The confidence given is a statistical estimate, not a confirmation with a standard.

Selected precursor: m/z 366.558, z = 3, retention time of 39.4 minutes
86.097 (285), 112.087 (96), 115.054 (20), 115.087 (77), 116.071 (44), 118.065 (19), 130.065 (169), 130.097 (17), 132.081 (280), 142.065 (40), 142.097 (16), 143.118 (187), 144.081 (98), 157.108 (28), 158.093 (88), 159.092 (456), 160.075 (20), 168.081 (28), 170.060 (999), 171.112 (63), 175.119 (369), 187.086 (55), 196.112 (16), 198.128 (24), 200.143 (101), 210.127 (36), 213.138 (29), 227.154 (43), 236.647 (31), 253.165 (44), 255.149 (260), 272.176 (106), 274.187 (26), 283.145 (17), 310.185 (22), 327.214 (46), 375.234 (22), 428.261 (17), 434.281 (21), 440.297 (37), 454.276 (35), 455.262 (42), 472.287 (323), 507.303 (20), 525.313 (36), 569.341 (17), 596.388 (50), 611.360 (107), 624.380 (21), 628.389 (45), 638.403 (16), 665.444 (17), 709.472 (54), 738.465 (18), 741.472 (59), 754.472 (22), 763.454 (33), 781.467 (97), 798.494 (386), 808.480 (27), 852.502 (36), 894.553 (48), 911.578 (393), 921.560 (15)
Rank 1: WLGIRPTVR
How sure: 0.99
Other contenders: none
Calculated monoisotopic mass: 1096.6505 Da; Share of listed intensity explained: 54%; Backbone bonds with an ion: 8 of 8; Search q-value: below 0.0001; From protein: Large ribosomal subunit protein uL2 (rplB, A0A0B6AN09); Protein positions: 213-221; Organism: Priestia megaterium; Measured neutral mass: 1096.652 Da
Ion assignments:
  86.097 imm(L/I)
  112.087 imm(R-NH3)
  143.118 internal LG-CO
  157.108 y1-H2O
  158.093 y1-NH3
  159.092 imm(W)
  171.112 internal LG
  175.119 y1
  236.647 y4++
  272.176 a2
  274.187 y2
  327.214 internal GIR
  375.234 y3
  440.297 internal LGIR
  454.276 y4-H2O
  455.262 y4-NH3
  472.287 y4
  611.360 y5-NH3
  628.389 y5
  741.472 y6
  781.467 y7-NH3
  798.494 y7
  894.553 y8-NH3
  911.578 y8

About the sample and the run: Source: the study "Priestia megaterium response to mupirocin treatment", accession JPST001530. Biological source: Priestia megaterium NBRC 15308 = ATCC 14581. The sample: strain: NBRC 15308 (ATCC 14581). Peptides were produced with trypsin as the protease. Run on Q Exactive.